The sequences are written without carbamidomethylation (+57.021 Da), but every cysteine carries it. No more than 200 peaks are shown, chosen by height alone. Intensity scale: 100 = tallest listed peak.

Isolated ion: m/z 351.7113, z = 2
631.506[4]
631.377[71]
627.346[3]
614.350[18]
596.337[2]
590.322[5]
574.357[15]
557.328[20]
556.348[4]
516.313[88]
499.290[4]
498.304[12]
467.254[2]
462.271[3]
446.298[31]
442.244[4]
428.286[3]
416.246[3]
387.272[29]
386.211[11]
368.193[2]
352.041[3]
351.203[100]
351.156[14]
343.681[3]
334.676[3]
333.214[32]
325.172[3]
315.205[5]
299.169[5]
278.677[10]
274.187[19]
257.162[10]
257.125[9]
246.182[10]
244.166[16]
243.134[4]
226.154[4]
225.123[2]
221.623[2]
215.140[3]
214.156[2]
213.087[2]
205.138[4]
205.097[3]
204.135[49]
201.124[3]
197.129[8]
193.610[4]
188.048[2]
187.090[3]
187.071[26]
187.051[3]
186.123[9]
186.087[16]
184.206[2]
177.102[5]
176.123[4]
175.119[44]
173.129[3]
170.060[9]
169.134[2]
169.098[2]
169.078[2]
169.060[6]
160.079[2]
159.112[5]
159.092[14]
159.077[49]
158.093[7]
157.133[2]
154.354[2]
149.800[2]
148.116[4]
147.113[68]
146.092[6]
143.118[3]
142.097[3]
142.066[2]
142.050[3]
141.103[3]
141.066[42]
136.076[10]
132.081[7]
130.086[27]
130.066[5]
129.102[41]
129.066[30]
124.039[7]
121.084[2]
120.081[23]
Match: AGQLSVK (confident)
Modifications: none | Molecular formula: C30H55N9O10 | Calculated mass: 701.4072 Da | Share of listed intensity explained: 35% | Protein: Complement component C8 gamma chain (C8G, P07360) | Residues: 143-149
Ion assignments: 129.07 b2 | 129.10 y1-H2O | 130.09 y1-NH3 | 147.11 y1 | 148.12 y1 iso1 | 215.14 y4-NH3^2+ | 246.18 y2 | 257.13 b3 | 278.68 y5-H2O^2+ | 299.17 int(GQL) | 315.21 y3-H2O | 333.21 y3 | 428.29 y4-H2O | 446.30 y4 | 556.35 y5-H2O | 557.33 y5-NH3 | 574.36 y5 | 614.35 y6-NH3 | 631.38 y6

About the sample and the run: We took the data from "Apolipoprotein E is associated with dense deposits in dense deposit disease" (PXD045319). organism=Homo sapiens. The sample: material: laser-microdissected glomeruli (FFPE kidney biopsy). The digestion used trypsin.